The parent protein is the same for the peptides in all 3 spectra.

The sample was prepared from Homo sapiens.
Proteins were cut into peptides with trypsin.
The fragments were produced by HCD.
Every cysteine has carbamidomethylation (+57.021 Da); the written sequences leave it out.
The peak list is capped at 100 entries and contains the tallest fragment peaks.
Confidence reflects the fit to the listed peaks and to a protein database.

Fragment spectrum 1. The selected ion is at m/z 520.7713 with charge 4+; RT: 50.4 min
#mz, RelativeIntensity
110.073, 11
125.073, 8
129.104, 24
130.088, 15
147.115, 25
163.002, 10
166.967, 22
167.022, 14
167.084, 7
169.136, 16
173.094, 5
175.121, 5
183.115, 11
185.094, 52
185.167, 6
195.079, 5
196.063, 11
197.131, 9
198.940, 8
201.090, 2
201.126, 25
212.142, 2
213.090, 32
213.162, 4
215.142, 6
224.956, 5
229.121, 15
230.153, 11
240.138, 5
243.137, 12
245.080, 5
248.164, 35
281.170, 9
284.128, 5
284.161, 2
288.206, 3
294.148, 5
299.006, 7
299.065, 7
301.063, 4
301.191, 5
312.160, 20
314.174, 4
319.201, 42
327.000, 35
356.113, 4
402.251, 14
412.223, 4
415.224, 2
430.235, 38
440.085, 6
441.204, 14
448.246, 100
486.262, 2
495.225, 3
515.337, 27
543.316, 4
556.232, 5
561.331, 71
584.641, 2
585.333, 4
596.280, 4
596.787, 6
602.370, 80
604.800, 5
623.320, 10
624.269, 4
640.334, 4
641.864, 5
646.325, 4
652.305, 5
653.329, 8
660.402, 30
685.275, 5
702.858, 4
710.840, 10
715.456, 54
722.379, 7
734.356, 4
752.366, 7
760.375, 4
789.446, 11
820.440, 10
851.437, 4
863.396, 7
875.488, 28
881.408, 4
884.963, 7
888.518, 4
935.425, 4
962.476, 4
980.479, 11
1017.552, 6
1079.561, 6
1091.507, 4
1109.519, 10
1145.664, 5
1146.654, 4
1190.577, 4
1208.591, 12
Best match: DPVEDELHKEVEVIEATK - confident, 99%
Interpreted peaks: y4 (448.246); y5 (561.331); a2 (185.094); y3 (319.201); y4-H2O (430.235); y2 (248.164); b2 (213.090); y6 (660.402); int VE-CO (201.126); y1 (147.115); y1-H2O (129.104); b3 (312.160); int PV-CO (169.136); int VE (229.121); y1-NH3 (130.088); b4 (441.204); int EL (243.137); immonium H (110.073); y2-H2O (230.153); y7 (789.446); b12++ (710.840); y14++ (820.440); int PV (197.131); y5++ (281.170); y15++ (884.963); b10++ (596.787); int VI-CO (185.167); int EL-CO (215.142); y9 (1017.552); y3-H2O (301.191); int ED (245.080); y11++ (641.864); b5 (556.232); b6 (685.275); b2-H2O (195.079); int AT (173.094); b3-H2O (294.148); y10 (1145.664); b11++ (646.325); int IEA (314.174); y5-H2O (543.316); b13++ (760.375); b8 (935.425); y8 (888.518); int VI (213.162); int DELH (495.225); int KEVE (486.262); int IEAT (415.224); int EA (201.090); a3 (284.161)

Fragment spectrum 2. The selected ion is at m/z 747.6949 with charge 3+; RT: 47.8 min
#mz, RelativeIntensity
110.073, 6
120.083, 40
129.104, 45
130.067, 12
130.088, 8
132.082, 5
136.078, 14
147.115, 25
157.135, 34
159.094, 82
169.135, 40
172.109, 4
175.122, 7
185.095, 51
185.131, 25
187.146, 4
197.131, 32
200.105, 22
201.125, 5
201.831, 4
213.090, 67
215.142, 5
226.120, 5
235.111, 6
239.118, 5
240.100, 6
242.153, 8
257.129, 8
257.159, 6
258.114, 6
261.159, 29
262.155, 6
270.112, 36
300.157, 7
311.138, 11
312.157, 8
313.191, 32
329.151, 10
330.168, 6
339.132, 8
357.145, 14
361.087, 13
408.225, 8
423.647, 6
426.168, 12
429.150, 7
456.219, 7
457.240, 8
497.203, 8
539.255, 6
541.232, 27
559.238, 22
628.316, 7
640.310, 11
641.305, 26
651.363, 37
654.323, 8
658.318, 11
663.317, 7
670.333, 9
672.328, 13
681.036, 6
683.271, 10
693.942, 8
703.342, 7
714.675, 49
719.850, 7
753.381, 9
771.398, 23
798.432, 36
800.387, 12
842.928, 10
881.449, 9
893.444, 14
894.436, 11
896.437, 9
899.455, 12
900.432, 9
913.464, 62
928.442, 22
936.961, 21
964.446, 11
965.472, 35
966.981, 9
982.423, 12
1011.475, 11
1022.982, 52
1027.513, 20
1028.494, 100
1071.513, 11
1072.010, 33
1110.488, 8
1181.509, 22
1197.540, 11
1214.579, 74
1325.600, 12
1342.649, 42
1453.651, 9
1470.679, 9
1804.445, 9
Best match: VPDGSTTLQQWDDFSRFNK - confident, 99%
Interpreted peaks: y8 (1028.494); immonium W (159.094); y9 (1214.579); int PD (213.090); y7 (913.464); y17++ (1022.982); int PD-CO (185.095); y18+++ (714.675); y1-H2O (129.104); y10 (1342.649); a2 (169.135); immonium F (120.083); y5 (651.363); int PDG (270.112); y6 (798.432); y16++ (965.472); b2 (197.131); y2 (261.159); y1 (147.115); b8 (771.398); y15-NH3++ (928.442); y15++ (936.961); b10 (1027.513); y14++ (893.444); int PDGS (357.145); b9 (899.455); y10-NH3 (1325.600); y8-NH3 (1011.475); y9-NH3 (1197.540); b7-H2O (640.310); y18++ (1071.513); b7 (658.318); y13++ (842.928); y11 (1470.679); y7-NH3 (896.437); b8-H2O (753.381); b9-H2O (881.449); y11-NH3 (1453.651); y7++ (457.240); y1-NH3 (130.088); int LQ (242.153); y3 (408.225); b3 (312.157); int QQ (257.129); b5 (456.219); y10-NH3++ (663.317); b6-H2O (539.255); int FS (235.111); int TL (215.142); int TL-CO (187.146)

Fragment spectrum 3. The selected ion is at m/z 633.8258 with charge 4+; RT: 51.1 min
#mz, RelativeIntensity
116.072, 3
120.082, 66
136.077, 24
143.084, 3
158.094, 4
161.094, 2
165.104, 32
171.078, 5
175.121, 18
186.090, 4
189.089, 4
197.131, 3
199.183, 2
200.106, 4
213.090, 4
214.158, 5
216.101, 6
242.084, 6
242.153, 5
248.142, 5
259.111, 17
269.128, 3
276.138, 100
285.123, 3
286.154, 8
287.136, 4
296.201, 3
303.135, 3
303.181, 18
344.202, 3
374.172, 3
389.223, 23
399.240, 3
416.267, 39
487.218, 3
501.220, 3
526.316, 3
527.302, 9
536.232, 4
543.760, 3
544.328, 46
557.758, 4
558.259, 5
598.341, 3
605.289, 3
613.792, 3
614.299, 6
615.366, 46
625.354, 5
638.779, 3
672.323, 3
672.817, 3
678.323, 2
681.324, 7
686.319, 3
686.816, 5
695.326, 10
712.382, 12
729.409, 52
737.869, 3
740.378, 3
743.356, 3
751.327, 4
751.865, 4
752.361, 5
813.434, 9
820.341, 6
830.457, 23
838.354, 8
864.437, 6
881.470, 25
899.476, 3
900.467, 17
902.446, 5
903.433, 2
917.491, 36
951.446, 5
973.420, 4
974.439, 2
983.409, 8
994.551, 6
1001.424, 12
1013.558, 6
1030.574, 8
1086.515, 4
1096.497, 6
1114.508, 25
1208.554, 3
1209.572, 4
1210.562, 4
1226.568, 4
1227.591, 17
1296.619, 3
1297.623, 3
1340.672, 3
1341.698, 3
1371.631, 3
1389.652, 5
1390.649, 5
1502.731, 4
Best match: FQLPDWHTNSYLLSTNAQLQR - confident, 99%
Interpreted peaks: b2 (276.138); immonium F (120.082); y6 (729.409); y4 (544.328); y5 (615.366); y3 (416.267); y8 (917.491); immonium Y (136.077); y7 (830.457); b3 (389.223); y2 (303.181); y1 (175.121); b2-NH3 (259.111); y8-NH3 (900.467); y6-NH3 (712.382); b11++ (695.326); y7-NH3 (813.434); y4-NH3 (527.302); y2-NH3 (286.154); y9 (1030.574); y9-NH3 (1013.558); int TN (216.101); int QL (242.153); b11-NH3++ (686.816); int ST-H2O (171.078); b12++ isotope (752.361); int QL-CO (214.158); b11 isotope (1390.649); b15++ (902.446); a2 (248.142); b11 (1389.652); b12++ (751.865); y1-NH3 (158.094); int AQ (200.106); b12 (1502.731); int TNA (287.136); int PDWH (536.232); int ST (189.089); int PDWHTN (751.327); int NA (186.090); b10 (1226.568); int PD (213.090); y5-NH3 (598.341); b10++ (613.792); y3-NH3 (399.240); int STNA (374.172); int TNS (303.135); int TNA-H2O (269.128); int TNS-H2O (285.123); b12-NH3++ (743.356); y8-H2O (899.476); y4-H2O (526.316); b11-H2O (1371.631); b10-H2O (1208.554); b11-H2O++ (686.319); int ST-CO (161.094)

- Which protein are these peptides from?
  Tektin-2 (TEKT2, Q9UIF3).

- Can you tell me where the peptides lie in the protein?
  FQLPDWHTNSYLLSTNAQLQR (12-32), DPVEDELHKEVEVIEATK (131-148), VPDGSTTLQQWDDFSRFNK (208-226).

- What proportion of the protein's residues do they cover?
  58 of its 430 residues (13%).